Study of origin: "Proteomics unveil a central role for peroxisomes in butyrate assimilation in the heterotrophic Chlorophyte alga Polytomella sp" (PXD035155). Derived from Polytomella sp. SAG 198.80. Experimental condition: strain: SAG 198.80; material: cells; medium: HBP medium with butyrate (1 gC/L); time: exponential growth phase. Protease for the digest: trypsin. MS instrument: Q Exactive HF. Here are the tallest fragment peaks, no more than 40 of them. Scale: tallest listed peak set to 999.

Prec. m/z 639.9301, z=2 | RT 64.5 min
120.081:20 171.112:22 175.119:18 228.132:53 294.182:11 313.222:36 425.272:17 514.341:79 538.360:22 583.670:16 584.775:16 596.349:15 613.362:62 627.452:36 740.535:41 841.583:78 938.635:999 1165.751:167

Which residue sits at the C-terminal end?
R (arginine).

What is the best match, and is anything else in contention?
IGGLPTLLLILR - 99%

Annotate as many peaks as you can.
175.119 is y1; 627.452 is y5; 740.535 is y6; 841.583 is y7; 938.635 is y8; 1165.751 is y11; 171.112 is b2; 228.132 is b3; 425.272 is LPTL internal; 538.360 is PTLLL internal

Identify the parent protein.
Nucleotide exchange factor Fes1 domain-containing protein (PPAR00522_LOCUS22437, A0A7S0VY40, Polytomella parva), residues 99 to 110.

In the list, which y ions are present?
y1, y5, y6, y7, y8 and y11.

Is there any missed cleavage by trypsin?
Count: 0.

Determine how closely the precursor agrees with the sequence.
The m/z should be 639.9290 in theory, so the error is +1.7 ppm.